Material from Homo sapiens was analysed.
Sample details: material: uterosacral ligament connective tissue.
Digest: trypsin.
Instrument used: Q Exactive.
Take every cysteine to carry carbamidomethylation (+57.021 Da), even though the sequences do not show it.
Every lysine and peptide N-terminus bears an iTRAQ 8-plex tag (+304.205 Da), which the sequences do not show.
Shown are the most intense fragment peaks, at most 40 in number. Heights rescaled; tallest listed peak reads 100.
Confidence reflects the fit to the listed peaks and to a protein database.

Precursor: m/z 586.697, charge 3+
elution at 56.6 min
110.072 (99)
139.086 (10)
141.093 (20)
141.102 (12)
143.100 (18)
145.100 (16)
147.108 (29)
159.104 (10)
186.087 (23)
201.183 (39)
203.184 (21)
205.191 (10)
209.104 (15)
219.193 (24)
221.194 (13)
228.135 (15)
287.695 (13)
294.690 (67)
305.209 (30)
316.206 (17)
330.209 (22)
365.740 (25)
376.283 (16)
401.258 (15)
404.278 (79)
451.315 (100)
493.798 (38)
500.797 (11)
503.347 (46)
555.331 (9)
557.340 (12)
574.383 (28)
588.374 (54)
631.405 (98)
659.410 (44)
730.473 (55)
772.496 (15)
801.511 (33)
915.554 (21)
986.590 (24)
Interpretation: VVAGVANALAHK, 0.99
Mods: only the fixed ones; Molecular formula: C65[13C]14H136N22[15N]2O20; Share of listed intensity explained: 71%; Bonds covered: 11 of 11; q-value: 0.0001; Order taken from the database: none
Assignments: 451.315 [y1] | 110.072 [immonium H] | 631.405 [b4] | 404.278 [b1] | 294.690 [y2++] | 730.473 [b5] | 588.374 [y2] | 503.347 [b2] | 659.410 [y3] | 801.511 [b6] | 305.209 [cleaved tag] | 574.383 [b3] | 986.590 [b8] | 186.087 [int. AN] | 330.209 [y3++] | 915.554 [b7] | 376.283 [a1] | 228.135 [int. VAG] | 772.496 [y4] | 209.104 [int. AH]